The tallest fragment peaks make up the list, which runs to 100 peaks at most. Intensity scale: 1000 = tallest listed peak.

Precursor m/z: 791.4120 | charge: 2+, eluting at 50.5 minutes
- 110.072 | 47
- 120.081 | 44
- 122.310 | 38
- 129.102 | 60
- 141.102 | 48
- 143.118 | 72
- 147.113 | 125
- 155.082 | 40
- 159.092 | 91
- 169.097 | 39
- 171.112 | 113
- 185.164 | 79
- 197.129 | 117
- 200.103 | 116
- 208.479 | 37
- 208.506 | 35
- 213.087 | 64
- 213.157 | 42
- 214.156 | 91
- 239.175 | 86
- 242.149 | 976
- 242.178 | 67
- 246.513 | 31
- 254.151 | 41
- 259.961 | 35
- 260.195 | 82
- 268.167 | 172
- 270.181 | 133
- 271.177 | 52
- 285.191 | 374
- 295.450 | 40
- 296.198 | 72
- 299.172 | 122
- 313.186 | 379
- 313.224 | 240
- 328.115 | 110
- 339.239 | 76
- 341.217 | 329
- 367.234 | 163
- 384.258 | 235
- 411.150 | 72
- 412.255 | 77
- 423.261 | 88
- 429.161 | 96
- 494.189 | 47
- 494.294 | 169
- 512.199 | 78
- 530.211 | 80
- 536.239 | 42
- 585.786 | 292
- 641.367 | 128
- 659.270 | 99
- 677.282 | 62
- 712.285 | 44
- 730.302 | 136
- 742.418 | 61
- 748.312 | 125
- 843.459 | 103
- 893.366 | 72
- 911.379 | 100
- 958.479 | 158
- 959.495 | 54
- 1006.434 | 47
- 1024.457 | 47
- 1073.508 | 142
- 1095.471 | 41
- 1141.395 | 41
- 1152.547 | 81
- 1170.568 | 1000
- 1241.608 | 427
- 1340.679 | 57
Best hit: AGLVAPDDTTFAYLK
How sure: 0.99
PTMs: none | Molecular formula: C73H112N16O23 | Calculated mass: 1580.8086 Da | Matched intensity: 66% | Backbone bonds with an ion: 12 of 14 | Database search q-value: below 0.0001 | Neutral mass: 1580.809 Da | Order taken from the database: A1-L3
Peak annotations:
120.081 → imm(F)
129.102 → y1-H2O
141.102 → AP-CO internal
143.118 → GL-CO internal
147.113 → y1
169.097 → AP internal
171.112 → GL internal
185.164 → LV-CO internal
213.087 → PD internal
213.157 → LV internal
214.156 → a3
242.149 → b3
260.195 → y2
268.167 → VAP internal
270.181 → GLV internal
313.224 → a4
328.115 → PDD internal
341.217 → b4
384.258 → a5
412.255 → b5
423.261 → y3
429.161 → PDDT internal
494.294 → y4
530.211 → PDDTT internal
585.786 → y10++
641.367 → y5
742.418 → y6
843.459 → y7
958.479 → y8
1073.508 → y9
1152.547 → y10-H2O
1170.568 → y10
1241.608 → y11
1340.679 → y12

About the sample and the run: Digestion: trypsin. The instrument in this experiment was Q Exactive; ions were fragmented by HCD.